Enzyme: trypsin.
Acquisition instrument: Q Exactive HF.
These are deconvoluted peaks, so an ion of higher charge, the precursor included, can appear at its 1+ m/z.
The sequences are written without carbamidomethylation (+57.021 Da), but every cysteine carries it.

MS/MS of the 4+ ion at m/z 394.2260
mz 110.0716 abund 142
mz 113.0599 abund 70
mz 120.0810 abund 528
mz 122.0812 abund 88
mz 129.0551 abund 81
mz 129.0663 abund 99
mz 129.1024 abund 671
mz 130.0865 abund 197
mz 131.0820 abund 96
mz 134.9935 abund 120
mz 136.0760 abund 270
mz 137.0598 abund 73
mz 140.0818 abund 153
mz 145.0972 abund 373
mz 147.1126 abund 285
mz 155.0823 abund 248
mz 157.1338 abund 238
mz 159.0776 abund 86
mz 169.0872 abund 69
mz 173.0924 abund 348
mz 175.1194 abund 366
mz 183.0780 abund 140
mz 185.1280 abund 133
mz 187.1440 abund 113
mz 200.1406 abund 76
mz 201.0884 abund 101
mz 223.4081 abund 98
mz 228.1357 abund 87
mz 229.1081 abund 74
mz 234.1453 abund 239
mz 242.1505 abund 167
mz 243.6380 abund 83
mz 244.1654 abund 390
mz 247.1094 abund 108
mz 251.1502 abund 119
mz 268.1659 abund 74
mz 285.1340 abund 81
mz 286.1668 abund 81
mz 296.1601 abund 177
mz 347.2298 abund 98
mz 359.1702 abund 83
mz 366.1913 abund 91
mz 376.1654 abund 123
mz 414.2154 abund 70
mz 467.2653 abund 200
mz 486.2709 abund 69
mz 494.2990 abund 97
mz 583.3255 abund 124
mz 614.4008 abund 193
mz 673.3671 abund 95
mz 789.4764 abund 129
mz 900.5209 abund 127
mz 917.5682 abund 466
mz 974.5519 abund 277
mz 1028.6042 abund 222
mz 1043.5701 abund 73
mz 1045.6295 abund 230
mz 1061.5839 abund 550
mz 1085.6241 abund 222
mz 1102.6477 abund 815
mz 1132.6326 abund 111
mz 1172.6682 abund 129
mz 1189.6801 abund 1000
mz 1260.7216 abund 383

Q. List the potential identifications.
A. EALASGQFRPLTRK
Estimated probability: 99%

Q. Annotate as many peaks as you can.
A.
| m/z | ion |
|---|---|
| 120.0810 | immonium F |
| 129.1024 | y1-H2O |
| 130.0865 | y1-NH3 |
| 131.0820 | internal-AS-CO |
| 147.1126 | y1 |
| 157.1338 | internal-AL-CO |
| 159.0776 | internal-AS |
| 173.0924 | a2 |
| 183.0780 | b2-H2O |
| 185.1280 | internal-AL |
| 201.0884 | b2 |
| 296.1601 | b3-H2O |
| 614.4008 | y5 |
| 917.5682 | y7 |
| 1028.6042 | y8-NH3 |
| 1045.6295 | y8 |
| 1085.6241 | y9-NH3 |
| 1102.6477 | y9 |
| 1172.6682 | y10-NH3 |
| 1189.6801 | y10 |
| 1260.7216 | y11 |

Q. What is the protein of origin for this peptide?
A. Elongation factor 3A (YEF3, P16521, Saccharomyces cerevisiae), residues 860 to 873.

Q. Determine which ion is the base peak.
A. mz=1189.6801; ion=y10; description=the last 10 residues (SGQFRPLTRK), charge 1+

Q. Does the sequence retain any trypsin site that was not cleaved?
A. 1 found, after R13.